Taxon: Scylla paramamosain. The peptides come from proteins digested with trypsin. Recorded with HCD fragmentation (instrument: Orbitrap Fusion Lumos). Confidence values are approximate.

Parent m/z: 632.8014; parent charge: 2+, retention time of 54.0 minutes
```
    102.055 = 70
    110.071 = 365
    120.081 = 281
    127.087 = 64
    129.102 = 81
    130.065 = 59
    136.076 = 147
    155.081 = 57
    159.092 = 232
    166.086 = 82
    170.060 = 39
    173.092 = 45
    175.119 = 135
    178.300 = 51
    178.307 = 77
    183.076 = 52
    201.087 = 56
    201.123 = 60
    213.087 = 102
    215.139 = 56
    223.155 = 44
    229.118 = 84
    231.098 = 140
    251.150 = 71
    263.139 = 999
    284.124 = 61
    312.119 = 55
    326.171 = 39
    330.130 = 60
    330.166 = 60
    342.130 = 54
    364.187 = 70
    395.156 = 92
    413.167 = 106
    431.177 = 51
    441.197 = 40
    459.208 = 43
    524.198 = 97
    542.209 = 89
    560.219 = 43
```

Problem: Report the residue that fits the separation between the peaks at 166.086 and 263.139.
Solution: It works out to 97.053, which fits proline (P) (residue mass 97.053).

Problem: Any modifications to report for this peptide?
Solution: None to report.

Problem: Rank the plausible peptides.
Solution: EAETEVEITPF
Confidence: 99%

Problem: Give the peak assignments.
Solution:
a1	102.055
F immonium	120.081
y1	166.086
a2	173.092
b2-H2O	183.076
b2	201.087
int EV-CO	201.123
int ET-H2O	213.087
int IT	215.139
int EV	229.118
int ET	231.098
y2	263.139
b3-H2O	312.119
b3	330.130
int TEV	330.166
y3	364.187
b4-H2O	413.167
b4	431.177
int ETEV	459.208
b5-H2O	542.209
b5	560.219

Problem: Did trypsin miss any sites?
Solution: None present.